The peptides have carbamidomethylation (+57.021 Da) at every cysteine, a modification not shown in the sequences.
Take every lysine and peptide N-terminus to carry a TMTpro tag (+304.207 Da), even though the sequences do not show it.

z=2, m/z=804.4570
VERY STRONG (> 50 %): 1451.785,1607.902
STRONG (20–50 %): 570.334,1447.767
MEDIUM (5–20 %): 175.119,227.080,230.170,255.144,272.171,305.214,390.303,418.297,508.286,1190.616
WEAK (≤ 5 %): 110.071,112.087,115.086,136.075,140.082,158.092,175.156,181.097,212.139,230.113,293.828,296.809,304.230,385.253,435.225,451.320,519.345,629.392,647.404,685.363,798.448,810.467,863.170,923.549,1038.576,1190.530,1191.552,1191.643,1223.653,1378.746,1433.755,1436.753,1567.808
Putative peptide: ITQYLDAGGIPR, near certain
Modifications: only the fixed ones; Monoisotopic mass: 1606.9003 Da; Explained intensity: 52%; Protein match: Calcium/calmodulin-dependent protein kinase type II subunit alpha (Camk2a, P11275); Residues: 434-445; Measured neutral mass: 1606.899 Da; Residues whose order the peaks leave open: A7-G9
Matched peaks:
ion	m/z
precursor	1607.902
y6	570.334
b1	418.297
y2-17	255.144
whole tag	305.214
a1	390.303
y11	1190.616
y2	272.171
y1	175.119
imm. Y	136.075
b9	1223.653
b4	810.467
b3	647.404
y7	685.363
b6	1038.576
y8	798.448
b2	519.345
b5	923.549
imm. R-17	112.087
y3	385.253
y1-17	158.092
b3-18	629.392

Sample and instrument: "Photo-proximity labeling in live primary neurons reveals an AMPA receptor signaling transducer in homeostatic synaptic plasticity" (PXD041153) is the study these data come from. Species of origin: Rattus norvegicus. Sample conditions: material: primary neurons. The enzyme used for digestion was trypsin. Which instrument? Orbitrap Exploris 480. The peak lists were processed by MaxQuant, which moves fragments of known charge to their 1+ m/z.